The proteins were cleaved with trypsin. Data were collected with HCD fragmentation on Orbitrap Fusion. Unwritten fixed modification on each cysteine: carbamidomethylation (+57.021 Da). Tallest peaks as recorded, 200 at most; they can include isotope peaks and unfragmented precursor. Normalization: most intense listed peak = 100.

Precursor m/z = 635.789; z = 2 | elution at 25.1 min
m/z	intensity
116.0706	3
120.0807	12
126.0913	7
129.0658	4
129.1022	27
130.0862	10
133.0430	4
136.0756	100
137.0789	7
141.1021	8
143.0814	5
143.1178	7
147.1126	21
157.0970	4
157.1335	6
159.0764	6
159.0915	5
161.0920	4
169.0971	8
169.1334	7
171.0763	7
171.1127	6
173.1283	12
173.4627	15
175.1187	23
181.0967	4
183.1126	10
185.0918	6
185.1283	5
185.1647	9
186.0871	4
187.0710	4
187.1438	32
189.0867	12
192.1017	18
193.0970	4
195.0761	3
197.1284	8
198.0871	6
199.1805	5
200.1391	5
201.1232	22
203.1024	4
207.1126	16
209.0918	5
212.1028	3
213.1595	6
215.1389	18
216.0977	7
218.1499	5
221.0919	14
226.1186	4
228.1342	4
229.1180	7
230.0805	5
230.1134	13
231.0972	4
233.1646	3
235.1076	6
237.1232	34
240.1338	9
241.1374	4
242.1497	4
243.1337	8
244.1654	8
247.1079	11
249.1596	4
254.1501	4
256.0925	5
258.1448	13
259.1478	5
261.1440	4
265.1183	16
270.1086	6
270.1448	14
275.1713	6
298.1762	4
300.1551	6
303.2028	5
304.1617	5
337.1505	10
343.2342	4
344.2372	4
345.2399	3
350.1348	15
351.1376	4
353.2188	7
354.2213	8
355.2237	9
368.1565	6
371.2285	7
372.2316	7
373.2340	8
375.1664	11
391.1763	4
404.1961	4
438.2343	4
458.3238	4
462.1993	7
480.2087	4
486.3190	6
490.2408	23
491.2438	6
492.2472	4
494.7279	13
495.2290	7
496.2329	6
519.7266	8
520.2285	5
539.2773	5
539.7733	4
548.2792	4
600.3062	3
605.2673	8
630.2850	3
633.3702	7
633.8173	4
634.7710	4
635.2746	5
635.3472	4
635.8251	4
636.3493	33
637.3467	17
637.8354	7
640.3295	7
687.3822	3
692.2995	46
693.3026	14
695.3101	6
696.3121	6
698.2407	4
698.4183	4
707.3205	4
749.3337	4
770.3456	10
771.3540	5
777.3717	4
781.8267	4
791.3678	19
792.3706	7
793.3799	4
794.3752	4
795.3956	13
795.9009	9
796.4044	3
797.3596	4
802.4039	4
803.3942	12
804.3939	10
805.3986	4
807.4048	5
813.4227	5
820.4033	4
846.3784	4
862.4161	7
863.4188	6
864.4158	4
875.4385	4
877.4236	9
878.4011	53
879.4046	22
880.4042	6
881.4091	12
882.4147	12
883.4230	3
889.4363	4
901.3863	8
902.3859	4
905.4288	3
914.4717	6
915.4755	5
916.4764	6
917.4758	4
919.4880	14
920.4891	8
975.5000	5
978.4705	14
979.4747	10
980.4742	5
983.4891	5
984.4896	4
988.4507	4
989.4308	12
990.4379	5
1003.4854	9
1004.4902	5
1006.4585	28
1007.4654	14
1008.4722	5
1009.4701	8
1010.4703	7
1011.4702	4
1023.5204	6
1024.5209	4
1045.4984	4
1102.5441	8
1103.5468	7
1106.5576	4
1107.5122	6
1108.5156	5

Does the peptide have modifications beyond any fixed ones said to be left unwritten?
Modifications to report: none.

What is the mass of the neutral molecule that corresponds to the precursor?
That works out to 1269.563 Da: (m/z − 1.00728) × 2.

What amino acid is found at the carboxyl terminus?
Arginine, written R.

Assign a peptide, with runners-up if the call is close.
YTQSVSDWER (confidence 0.99)

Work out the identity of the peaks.
  175.1187 y1
  304.1617 y2
  490.2408 y3
  605.2673 y4
  692.2995 y5
  791.3678 y6
  878.4011 y7
  1006.4585 y8
  1107.5122 y9
  265.1183 b2
  480.2087 b4
  988.4507 y8-H2O
  989.4308 y8-NH3
  494.7279 y8-H2O++
  247.1079 b2-H2O
  375.1664 b3-H2O
  462.1993 b4-H2O
  237.1232 a2
  136.0756 imm(Y)
  159.0915 imm(W)
  137.0789 imm(Y) isotope
  491.2438 y3 isotope
  492.2472 y3 2nd isotope
  495.2290 y8-H2O++ isotope
  693.3026 y5 isotope
  792.3706 y6 isotope
  793.3799 y6 2nd isotope
  879.4046 y7 isotope
  880.4042 y7 2nd isotope
  990.4379 y8-NH3 isotope
  1007.4654 y8 isotope
  1008.4722 y8 2nd isotope
  1108.5156 y9 isotope

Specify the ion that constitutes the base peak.
m/z 136.0756 is imm(Y): the immonium ion of tyrosine.